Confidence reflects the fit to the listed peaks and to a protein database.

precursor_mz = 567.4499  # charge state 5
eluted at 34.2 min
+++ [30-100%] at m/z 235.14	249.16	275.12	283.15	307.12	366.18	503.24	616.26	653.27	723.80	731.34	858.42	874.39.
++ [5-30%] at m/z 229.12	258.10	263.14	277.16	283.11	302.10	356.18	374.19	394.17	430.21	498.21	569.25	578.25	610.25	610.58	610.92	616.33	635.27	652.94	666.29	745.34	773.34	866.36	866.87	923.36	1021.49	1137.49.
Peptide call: HHVELDQQN[Deamidated]GEVDGHTIC[Carbamidomethyl]QHC[Carbamidomethyl]YR 90% / HHVELDQQ[Deamidated]NGEVDGHTIC[Carbamidomethyl]QHC[Carbamidomethyl]YR 5%
Elemental formula: C116H173N39O41S2 | Monoisotopic mass: 2832.2093 Da | Mass error: +1.4 ppm | Protein match: Pogo transposable element with ZNF domain (POGZ, Q7Z3K3) | Residues the ladder does not order: G10-E11, G14-H15, T16-I17, C18-Q19, C21-R23
Fragment assignments (top candidate): {"internal VE": 229.12, "b2": 275.12, "internal N[Deamidated]GE": 302.10, "b3-H2O": 356.18, "b6(2+)": 366.18, "b3": 374.19, "b7(2+)": 430.21, "y3": 498.21, "b4": 503.24, "y8(2+)": 569.25, "y15(3+)": 616.26, "b5": 616.33, "y4": 635.27, "y10(2+)": 666.29, "y11(2+)": 723.80, "b6": 731.34, "y12(2+)": 773.34, "y14(2+)": 866.36, "y14(2+) isotope": 866.87, "y6": 923.36, "y8": 1137.49}

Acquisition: The analysed material came from Homo sapiens. Experimental condition: strain: LoVo. The protease here was trypsin. How were the ions fragmented? By HCD.